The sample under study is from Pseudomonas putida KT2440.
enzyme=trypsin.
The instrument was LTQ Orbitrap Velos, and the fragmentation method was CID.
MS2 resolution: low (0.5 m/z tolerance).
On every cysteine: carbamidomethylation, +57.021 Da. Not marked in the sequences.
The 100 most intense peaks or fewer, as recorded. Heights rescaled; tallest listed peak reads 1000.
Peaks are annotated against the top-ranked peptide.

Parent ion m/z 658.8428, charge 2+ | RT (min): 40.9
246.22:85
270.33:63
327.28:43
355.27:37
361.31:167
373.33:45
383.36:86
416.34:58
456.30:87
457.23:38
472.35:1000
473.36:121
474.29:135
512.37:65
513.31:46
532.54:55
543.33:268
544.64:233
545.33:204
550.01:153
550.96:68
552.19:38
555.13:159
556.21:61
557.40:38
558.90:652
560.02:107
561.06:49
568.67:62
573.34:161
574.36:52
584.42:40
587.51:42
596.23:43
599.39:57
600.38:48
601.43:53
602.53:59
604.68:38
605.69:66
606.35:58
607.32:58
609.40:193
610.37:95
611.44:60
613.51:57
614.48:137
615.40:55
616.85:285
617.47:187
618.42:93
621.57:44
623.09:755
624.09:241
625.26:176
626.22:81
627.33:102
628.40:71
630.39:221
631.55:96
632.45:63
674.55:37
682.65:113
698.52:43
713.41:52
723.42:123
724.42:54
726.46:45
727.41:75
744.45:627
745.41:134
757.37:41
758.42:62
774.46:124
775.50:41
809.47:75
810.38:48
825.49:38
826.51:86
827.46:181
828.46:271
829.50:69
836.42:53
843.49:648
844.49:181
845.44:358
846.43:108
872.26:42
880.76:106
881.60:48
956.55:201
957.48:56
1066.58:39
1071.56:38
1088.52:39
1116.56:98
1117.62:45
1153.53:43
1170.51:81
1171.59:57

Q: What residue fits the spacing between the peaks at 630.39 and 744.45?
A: Observed 114.06, residue mass 114.04, matched to asparagine (N).

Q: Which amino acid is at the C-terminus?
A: K (lysine).

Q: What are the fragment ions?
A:
246.22 y2 +VK
472.35 y4 +PE
543.33 y5 +A
630.39 y6 +S
744.45 y7 +N
843.49 y8 +V
956.55 y9 +I
1116.56 y10 +C
558.90 y10^2
361.31 b3 +SLC
474.29 b4 +I
573.34 b5 +V
774.46 b7 +NS
845.44 b8 +A
1071.56 b10 +PE
1170.51 b11 +V
726.46 y7-H2O
727.41 y7-NH3
825.49 y8-H2O
826.51 y8-NH3
456.30 b4-H2O
757.37 b7-NH3
827.46 b8-H2O
828.46 b8-NH3
1153.53 b11-NH3
545.33 a5
473.36 y4+i
574.36 b5+i
631.55 y6+i
745.41 y7+i
775.50 b7+i
829.50 b8-NH3+i
844.49 y8+i
846.43 b8+i
957.48 y9+i
1117.62 y10+i
1171.59 b11+i

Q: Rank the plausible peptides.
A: SLCIVNSAPEVK
Match confidence: secure, 99%

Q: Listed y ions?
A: y2, y4, y5, y6, y7, y8, y9 and y10.